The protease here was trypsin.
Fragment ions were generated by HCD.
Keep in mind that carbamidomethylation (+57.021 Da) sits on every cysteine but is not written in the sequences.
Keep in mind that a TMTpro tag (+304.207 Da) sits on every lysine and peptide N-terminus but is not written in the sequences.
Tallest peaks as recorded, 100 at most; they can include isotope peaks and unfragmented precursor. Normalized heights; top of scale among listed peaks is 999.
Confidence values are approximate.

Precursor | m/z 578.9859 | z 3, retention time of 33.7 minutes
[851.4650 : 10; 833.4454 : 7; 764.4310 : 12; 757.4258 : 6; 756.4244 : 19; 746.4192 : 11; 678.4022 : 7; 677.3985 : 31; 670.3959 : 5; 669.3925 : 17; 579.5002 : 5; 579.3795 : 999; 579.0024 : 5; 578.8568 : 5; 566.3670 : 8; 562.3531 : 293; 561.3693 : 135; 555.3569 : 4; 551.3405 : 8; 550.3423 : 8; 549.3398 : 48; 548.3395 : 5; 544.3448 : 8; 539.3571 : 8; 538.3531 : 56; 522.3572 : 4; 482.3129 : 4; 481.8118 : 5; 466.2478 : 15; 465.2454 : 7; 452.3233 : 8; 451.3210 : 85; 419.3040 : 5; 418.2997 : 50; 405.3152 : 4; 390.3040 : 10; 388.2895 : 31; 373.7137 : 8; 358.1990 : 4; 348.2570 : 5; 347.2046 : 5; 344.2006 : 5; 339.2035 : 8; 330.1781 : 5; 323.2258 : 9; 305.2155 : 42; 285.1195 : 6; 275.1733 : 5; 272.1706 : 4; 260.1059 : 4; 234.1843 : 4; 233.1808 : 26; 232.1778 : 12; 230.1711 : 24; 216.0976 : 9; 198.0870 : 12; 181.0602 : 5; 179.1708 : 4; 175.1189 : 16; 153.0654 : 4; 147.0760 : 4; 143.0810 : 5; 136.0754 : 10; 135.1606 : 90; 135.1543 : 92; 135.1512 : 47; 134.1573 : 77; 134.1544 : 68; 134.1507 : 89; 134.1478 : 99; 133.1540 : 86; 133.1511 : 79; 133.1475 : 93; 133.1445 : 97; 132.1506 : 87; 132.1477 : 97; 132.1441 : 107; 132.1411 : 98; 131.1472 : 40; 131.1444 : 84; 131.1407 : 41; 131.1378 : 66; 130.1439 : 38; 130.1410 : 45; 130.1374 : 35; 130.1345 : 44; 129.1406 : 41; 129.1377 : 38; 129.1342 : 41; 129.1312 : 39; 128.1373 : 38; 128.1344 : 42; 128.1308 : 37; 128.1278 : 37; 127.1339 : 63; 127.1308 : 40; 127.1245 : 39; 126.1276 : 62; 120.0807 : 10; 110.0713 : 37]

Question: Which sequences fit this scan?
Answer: IMQSSQSMSK [confident, 99%]

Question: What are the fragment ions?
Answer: 126.13: reporter ion, 127.12: reporter ion, 127.13: reporter ion, 127.13: reporter ion, 128.13: reporter ion, 128.13: reporter ion, 128.13: reporter ion, 128.14: reporter ion, 129.13: reporter ion, 129.13: reporter ion, 129.14: reporter ion, 129.14: reporter ion, 130.13: reporter ion, 130.14: reporter ion, 130.14: reporter ion, 130.14: reporter ion, 131.14: reporter ion, 131.14: reporter ion, 131.14: reporter ion, 131.15: reporter ion, 132.14: reporter ion, 132.14: reporter ion, 132.15: reporter ion, 132.15: reporter ion, 133.14: reporter ion, 133.15: reporter ion, 133.15: reporter ion, 133.15: reporter ion, 134.15: reporter ion, 134.15: reporter ion, 134.15: reporter ion, 134.16: reporter ion, 135.15: reporter ion, 135.15: reporter ion, 135.16: reporter ion, 305.22: tag ion, 390.30: a1, 418.30: b1, 419.30: b1 isotope, 451.32: y1, 452.32: y1 isotope, 538.35: y2, 539.36: y2 isotope, 549.34: b2, 550.34: b2 isotope, 669.39: y3, 670.40: y3 isotope, 677.40: b3, 678.40: b3 isotope, 746.42: b4-H2O, 756.42: y4, 757.43: y4 isotope, 764.43: b4, 833.45: b5-H2O, 851.47: b5